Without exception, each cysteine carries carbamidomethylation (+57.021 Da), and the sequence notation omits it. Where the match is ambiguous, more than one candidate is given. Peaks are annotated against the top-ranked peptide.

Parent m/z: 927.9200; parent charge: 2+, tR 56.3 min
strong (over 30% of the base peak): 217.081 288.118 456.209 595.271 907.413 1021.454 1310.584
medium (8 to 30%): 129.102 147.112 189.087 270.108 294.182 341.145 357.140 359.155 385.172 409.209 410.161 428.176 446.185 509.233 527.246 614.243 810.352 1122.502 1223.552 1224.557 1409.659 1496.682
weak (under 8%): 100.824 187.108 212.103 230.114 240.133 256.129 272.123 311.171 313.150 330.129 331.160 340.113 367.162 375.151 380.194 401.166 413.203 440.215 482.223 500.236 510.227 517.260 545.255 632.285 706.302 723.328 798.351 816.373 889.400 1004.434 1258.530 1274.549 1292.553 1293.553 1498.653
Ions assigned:
147.112	y(1) +K
723.328	y(5)
907.413	y(7) +SP
1021.454	y(8) +N
288.118	b(3) +EGT
129.102	y(1)-H2O
706.302	y(5)-NH3
889.400	y(7)-H2O
1004.434	y(8)-NH3
270.108	b(3)-H2O
428.176	int ENSP
Leading candidate: EGTFRNENSPEMCRK
Reliability: highly likely
PTMs: only the fixed ones
Calculated monoisotopic mass: 1853.8149 Da
Matched intensity: 29%
Cleavages seen: 5 of 14
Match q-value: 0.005
From protein: Tumor necrosis factor receptor superfamily member 10C (TNFRSF10C, O14798)
Species: Homo sapiens
Measured neutral mass: 1853.825 Da

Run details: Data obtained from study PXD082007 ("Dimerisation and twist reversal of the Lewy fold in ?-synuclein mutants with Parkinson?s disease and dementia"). Biological source: Homo sapiens. Conditions of this sample: material: brain; extract: sarkosyl-insoluble fraction; method: label-free LC-MS/MS, Q Exactive Plus. The digestion used trypsin. For these spectra the fragmentation method was HCD.